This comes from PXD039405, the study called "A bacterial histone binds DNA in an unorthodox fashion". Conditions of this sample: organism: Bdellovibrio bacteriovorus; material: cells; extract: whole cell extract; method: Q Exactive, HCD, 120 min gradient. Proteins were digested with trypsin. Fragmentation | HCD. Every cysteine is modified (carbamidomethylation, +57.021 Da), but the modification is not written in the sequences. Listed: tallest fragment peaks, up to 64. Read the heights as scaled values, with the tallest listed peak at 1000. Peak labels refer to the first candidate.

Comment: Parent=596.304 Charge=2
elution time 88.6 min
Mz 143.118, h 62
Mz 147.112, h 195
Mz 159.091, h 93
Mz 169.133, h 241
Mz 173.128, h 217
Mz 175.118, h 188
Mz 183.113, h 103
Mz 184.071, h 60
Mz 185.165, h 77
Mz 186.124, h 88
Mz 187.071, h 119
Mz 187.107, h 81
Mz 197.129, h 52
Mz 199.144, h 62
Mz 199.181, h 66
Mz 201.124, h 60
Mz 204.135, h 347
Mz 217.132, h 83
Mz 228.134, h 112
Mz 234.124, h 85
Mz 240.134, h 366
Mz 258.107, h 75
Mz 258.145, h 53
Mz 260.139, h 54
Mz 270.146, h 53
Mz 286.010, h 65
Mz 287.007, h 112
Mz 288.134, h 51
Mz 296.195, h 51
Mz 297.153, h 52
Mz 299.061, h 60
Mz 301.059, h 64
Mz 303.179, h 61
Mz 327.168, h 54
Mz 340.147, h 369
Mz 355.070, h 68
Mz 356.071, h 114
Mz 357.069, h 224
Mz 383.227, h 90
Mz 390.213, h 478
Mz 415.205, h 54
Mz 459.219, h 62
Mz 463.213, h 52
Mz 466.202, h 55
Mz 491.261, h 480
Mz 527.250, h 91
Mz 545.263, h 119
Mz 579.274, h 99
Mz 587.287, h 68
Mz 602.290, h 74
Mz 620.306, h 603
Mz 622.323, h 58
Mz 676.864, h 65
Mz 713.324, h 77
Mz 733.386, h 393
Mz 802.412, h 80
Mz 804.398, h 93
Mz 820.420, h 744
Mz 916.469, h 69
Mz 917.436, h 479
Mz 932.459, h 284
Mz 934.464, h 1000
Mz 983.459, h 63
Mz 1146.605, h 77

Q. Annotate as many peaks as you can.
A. 147.112 y1 +K, 204.135 y2 +G, 390.213 y3 +W, 491.261 y4 +T, 620.306 y5 +E, 733.386 y6 +L, 820.420 y7 +S, 934.464 y8 +N, 258.145 b3 +GSI, 459.219 b5 +NS, 186.124 y2-H2O, 187.107 y2-NH3, 602.290 y5-H2O, 802.412 y7-H2O, 917.436 y8-NH3, 240.134 b3-H2O, 173.128 internal SI-CO, 183.113 internal SI-H2O, 201.124 internal SI, 228.134 internal IN, 260.139 internal TW-CO, 288.134 internal TW, 159.091 imm. W

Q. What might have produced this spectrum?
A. GSINSLETWGK (99%)

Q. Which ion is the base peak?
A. m/z 934.464 is due to y8, that is, the last 8 residues (NSLETWGK), charge 1+.

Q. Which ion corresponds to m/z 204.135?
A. For m/z 204.135, the assignment is y2: the last 2 residues (GK), charge 1+.

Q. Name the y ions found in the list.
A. y1, y2, y3, y4, y5, y6, y7 and y8.

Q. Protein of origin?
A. Small ribosomal subunit protein bS6 (rpsF, Q6MRP3, Bdellovibrio bacteriovorus), residues 41 to 51.